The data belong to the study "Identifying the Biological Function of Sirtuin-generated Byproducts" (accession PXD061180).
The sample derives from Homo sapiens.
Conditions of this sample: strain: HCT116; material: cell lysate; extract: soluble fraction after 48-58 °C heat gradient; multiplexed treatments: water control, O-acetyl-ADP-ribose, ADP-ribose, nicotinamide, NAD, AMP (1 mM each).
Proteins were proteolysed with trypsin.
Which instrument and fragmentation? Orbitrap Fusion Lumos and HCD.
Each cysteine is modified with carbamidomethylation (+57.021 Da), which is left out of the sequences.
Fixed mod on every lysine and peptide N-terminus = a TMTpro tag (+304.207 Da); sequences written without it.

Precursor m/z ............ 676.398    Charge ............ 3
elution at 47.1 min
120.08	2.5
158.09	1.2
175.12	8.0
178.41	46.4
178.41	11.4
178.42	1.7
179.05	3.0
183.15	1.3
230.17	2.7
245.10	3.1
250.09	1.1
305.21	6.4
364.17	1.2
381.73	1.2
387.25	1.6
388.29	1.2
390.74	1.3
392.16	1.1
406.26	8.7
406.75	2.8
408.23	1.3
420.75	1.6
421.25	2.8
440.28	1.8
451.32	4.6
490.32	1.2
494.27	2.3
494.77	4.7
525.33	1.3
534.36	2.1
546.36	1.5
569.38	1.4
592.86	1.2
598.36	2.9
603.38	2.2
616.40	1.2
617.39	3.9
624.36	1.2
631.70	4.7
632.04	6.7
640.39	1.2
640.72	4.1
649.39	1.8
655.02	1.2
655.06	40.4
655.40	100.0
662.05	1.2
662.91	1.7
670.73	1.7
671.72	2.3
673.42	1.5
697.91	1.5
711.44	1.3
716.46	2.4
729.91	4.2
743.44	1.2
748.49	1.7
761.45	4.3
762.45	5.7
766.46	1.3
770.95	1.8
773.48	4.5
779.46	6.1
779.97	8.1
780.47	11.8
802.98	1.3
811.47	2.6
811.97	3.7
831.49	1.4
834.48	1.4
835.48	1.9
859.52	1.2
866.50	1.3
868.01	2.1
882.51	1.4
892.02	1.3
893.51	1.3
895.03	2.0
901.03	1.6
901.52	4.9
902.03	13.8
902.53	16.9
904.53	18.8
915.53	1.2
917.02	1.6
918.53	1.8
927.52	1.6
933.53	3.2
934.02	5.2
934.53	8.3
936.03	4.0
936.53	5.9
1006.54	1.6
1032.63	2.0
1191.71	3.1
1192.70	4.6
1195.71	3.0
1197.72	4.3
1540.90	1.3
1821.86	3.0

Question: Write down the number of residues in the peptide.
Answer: It contains 16 residues.

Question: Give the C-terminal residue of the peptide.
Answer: Arginine (R)

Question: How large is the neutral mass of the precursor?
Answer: M = (m/z − 1.00728) × 3 = 2026.172 Da.

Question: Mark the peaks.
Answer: 158.09 [y1-NH3], 175.12 [y1], 305.21 [cleaved tag], 390.74 [y7²⁺], 406.26 [b1], 525.33 [y9²⁺], 569.38 [y5], 616.40 [b3], 624.36 [b9²⁺], 655.06 [precursor-CH4SO³⁺], 670.73 [precursor-NH3³⁺], 673.42 [b4], 729.91 [b11²⁺], 779.46 [y15-CH4SO²⁺], 779.97 [y15-CH4SO²⁺ M+1], 780.47 [y7], 811.47 [y15²⁺], 811.97 [y15²⁺ M+1], 831.49 [b6], 882.51 [b14-H2O²⁺], 1032.63 [y9-NH3]

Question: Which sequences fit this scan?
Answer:
#1 TPLGSAM(ox)LRPNPILAR [99%]